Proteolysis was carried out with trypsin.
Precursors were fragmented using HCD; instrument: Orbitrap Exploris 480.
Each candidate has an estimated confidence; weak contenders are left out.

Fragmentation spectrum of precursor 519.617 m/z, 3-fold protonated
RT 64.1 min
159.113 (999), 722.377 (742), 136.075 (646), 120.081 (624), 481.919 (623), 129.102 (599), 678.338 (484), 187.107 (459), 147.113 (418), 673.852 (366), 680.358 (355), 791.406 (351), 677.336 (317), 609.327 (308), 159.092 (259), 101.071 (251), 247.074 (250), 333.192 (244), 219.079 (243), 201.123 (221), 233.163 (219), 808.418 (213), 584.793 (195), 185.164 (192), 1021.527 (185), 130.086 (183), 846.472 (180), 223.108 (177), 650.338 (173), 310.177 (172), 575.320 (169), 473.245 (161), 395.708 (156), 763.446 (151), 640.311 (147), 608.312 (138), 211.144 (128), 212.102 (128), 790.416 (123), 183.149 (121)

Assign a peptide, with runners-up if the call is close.
LPNEEKSALEIWK
Posterior probability: 0.99

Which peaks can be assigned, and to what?
129.102 → y1-H2O
130.086 → y1-NH3
147.113 → y1
159.092 → Imm-W
183.149 → a2
211.144 → b2
333.192 → y2
481.919 → y12+++
575.320 → y4
608.312 → y10-NH3++
673.852 → y11++
722.377 → y12++
846.472 → y7
Likely interfering peptide: SVVSYGGVQAGYLEK, charge 3, m/z 519.60; its peaks: b2 187.107, y5 609.327, y6 680.358, y7 808.418, y10 1021.527